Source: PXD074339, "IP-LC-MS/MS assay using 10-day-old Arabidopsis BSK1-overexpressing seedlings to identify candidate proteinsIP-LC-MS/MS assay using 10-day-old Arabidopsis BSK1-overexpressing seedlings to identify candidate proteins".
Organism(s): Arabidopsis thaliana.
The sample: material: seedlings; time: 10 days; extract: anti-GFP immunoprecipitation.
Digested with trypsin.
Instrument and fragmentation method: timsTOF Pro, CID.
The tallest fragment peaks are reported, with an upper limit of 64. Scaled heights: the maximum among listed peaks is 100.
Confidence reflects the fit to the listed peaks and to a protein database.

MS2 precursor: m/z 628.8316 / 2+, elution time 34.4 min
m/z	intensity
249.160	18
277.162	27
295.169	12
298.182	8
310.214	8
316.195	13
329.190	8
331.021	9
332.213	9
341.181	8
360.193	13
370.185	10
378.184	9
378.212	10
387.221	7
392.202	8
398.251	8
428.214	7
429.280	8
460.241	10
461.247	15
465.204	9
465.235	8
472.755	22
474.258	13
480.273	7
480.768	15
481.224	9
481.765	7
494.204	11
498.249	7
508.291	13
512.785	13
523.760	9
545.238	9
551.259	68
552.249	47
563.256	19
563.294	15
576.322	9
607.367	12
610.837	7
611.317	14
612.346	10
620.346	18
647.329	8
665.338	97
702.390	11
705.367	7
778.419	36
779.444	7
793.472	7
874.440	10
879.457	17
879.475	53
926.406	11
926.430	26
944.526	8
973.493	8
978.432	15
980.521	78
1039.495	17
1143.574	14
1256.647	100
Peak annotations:
378.18,y3 +C[Carbamidomethyl]AK
465.20,y4 +S
552.25,y5 +S
665.34,y6 +I
778.42,y7 +L
879.46,y8 +T
980.52,y9 +T
1143.57,y10 +Y
378.21,b3 +LYT
879.48,b8
1039.50,b9 +C[Carbamidomethyl]
647.33,y6-H2O
563.29,y10-H2O++
360.19,b3-H2O
461.25,b4-H2O
249.16,a2
Best candidate: LYTTLISSC[Carbamidomethyl]AK
Confidence: 0.99
Other contenders: none found
Mods: carbamidomethylation on C9 | Chemical formula: C55H93N13O18S | Explained intensity: 40% | Bonds covered: 9 of 10 | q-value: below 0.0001 | Neutral mass: 1255.649 Da | Residues whose order the peaks leave open: A10-K11